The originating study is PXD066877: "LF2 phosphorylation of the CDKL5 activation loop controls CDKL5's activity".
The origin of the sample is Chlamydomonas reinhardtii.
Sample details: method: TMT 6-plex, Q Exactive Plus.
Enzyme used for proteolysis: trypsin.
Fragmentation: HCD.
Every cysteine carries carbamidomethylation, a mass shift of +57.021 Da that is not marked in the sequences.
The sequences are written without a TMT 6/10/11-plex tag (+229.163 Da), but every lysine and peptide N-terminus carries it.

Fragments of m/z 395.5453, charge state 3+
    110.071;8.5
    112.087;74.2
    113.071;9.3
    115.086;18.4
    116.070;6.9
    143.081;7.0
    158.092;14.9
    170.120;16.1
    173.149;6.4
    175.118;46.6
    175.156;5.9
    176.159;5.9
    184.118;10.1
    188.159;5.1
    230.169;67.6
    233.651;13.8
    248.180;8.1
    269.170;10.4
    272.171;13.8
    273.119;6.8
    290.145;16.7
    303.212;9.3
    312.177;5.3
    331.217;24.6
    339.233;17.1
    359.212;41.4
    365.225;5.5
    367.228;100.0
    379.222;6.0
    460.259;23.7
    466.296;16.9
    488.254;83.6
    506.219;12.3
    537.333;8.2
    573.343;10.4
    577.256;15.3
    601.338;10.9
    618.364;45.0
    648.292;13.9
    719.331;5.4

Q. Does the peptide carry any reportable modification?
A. No modifications to list.

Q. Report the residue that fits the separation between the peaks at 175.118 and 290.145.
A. Difference 115.027, in line with aspartate (D) (residue mass 115.027).

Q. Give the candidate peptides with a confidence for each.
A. HVAAASEDR [almost certain, 99%]

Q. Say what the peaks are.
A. 175.118 (y1) | 290.145 (y2) | 506.219 (y4) | 577.256 (y5) | 648.292 (y6) | 719.331 (y7) | 367.228 (b1) | 184.118 (b1++) | 466.296 (b2) | 233.651 (b2++) | 537.333 (b3) | 269.170 (b3++) | 158.092 (y1-NH3) | 273.119 (y2-NH3) | 339.233 (a1) | 110.071 (imm(H)) | 112.087 (imm(R-NH3)) | 230.169 (intact tag)

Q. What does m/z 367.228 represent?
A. m/z 367.228 = b1; the first residue (H), charge 1+.

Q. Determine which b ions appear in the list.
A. b1, b2 and b3.